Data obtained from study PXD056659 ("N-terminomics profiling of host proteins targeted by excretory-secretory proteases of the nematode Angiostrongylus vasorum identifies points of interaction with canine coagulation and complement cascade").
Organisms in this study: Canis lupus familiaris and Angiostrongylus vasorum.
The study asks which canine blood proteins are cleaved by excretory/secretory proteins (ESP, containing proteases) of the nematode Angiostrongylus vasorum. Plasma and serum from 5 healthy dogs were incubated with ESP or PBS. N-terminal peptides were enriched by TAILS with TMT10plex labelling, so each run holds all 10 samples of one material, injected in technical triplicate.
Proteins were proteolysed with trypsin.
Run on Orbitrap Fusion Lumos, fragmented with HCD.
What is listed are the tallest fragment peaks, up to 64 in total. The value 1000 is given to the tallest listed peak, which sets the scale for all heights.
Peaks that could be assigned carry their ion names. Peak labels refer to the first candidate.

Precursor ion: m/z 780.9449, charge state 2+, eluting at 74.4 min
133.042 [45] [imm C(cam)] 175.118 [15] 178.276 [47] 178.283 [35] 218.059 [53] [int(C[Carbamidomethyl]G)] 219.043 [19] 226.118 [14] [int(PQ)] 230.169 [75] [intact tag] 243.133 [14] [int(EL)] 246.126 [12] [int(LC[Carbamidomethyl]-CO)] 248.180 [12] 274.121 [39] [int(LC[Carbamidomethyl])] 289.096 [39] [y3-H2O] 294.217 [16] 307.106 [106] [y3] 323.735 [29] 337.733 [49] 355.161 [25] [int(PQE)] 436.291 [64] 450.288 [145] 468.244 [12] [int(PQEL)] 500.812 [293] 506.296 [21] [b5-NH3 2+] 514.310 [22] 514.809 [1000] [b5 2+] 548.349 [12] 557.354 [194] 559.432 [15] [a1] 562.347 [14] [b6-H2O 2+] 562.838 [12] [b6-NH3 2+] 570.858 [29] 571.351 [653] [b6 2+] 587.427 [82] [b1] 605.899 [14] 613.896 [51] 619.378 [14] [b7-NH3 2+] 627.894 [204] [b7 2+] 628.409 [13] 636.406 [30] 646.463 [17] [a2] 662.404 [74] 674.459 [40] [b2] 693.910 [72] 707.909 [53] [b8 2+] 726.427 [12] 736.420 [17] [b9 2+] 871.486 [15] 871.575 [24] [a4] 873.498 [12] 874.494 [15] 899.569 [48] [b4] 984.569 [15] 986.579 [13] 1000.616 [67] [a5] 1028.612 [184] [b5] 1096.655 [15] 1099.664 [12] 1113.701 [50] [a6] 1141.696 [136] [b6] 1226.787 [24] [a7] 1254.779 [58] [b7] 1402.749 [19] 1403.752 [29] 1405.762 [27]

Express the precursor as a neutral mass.
1559.875 Da, calculated as (m/z − 1.00728) × 2.

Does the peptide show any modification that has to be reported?
Yes. To report: a TMT 6/10/11-plex tag on the N-terminus, a TMT 6/10/11-plex tag on K1 and carbamidomethylation on C8.

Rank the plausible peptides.
[TMT6plex]-K[TMT6plex]SPQELLC[Carbamidomethyl]GA
Probability: 0.99

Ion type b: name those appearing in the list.
b1, b2, b4, b5, b6, b7, b8 and b9.

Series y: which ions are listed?
y3.